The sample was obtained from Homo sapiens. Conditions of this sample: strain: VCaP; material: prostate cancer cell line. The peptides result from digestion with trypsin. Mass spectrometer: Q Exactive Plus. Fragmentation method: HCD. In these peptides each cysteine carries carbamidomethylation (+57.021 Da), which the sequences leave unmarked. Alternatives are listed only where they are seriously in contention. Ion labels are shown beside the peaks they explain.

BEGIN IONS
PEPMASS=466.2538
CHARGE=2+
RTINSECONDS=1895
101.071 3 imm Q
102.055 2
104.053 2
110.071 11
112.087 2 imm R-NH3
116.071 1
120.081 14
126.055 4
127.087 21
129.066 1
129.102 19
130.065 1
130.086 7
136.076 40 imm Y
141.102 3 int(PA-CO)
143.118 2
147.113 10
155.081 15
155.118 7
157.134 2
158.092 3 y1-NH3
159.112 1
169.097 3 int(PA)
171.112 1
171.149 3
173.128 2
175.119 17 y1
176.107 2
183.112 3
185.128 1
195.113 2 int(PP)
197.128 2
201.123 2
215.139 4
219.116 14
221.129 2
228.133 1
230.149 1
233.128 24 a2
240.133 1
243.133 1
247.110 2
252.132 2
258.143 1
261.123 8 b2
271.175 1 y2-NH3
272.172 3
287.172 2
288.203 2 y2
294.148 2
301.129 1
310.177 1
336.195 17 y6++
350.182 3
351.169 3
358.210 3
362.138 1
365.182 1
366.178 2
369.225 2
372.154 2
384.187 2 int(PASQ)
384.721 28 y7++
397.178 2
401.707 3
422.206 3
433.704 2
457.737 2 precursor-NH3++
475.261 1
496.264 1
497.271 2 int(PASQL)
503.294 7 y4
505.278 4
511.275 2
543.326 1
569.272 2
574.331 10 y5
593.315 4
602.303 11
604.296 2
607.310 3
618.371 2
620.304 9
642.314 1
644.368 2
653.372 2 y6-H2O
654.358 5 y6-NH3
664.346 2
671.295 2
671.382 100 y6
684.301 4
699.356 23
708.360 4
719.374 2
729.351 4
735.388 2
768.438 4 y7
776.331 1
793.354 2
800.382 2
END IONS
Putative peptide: YPPASQLR (confidence 0.99)
Elemental formula: C42H66N12O12 | Calculated mass: 930.4923 Da | Error: +0.8 ppm | Explained intensity: 49% | Cleavages seen: 6 of 7